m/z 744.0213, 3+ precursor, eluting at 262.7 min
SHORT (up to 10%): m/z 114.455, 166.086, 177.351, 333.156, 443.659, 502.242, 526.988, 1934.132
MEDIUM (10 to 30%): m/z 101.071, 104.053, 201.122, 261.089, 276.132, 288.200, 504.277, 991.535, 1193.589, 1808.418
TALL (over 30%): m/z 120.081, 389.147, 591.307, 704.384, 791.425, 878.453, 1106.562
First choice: MEQMLGAFQSDLSSISSEIR isolated at M+1
How sure: probable
Molecular formula: C93H153N25O34S2
Monoisotopic mass: 2228.0453 Da
Share of listed intensity explained: 88%
Source protein: Vacuolar protein sorting-associated protein 52 homolog (VPS52, Q8N1B4)
Order not shown by the fragments: M1-E2, M4-Q9, S17-E18, I19-R20
Ion assignments: imm Q 101.07, imm M 104.05, imm F 120.08, LS internal 201.12, b2+ 261.09, FQ internal 276.13, y2+ 288.20, b3+ 389.15, y4+ 504.28, y5+ 591.31, y6+ 704.38, y7+ 791.43, y8+ 878.45, y9+ 991.54, y10+ 1106.56, y11+ 1193.59

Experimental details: Species sampled: Homo sapiens. The sample: fraction: 02. Digestion: trypsin. Fragment ions were generated by HCD.